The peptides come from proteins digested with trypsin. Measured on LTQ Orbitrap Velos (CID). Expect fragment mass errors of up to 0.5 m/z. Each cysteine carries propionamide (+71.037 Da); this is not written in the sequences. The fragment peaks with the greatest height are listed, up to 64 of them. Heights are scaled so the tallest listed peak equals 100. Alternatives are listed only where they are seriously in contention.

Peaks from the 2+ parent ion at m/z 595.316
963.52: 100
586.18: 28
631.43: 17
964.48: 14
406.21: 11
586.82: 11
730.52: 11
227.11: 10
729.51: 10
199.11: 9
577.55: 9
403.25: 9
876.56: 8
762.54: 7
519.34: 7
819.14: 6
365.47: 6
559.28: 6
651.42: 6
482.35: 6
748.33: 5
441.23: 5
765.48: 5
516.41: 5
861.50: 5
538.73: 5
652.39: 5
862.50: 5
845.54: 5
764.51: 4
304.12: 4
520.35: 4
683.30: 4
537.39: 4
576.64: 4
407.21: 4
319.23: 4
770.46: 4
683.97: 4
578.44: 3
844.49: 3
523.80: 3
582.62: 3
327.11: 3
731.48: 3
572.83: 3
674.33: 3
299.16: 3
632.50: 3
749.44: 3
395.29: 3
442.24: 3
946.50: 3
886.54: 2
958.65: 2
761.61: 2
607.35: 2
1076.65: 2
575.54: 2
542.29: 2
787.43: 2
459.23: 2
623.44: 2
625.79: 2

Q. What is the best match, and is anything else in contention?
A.
1. IISNMDIVER: 0.99

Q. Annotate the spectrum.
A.
ion	m/z
y2	304.12
y3	403.25
y4	516.41
y5	631.43
y6	762.54
y7	876.56
y8	963.52
y9	1076.65
b2	227.11
b5	559.28
b6	674.33
b7	787.43
b8	886.54
y8-NH3	946.50
b5-NH3	542.29
b7-NH3	770.46
a2	199.11
precursor-H2O^2	586.18
y5 13C	632.50
y8 13C	964.48

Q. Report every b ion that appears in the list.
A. b2, b5, b6, b7 and b8.

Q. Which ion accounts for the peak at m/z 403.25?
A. Assignment for m/z 403.25: y3, i.e. the last 3 residues (VER), charge 1+.

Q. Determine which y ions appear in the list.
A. y2, y3, y4, y5, y6, y7, y8 and y9.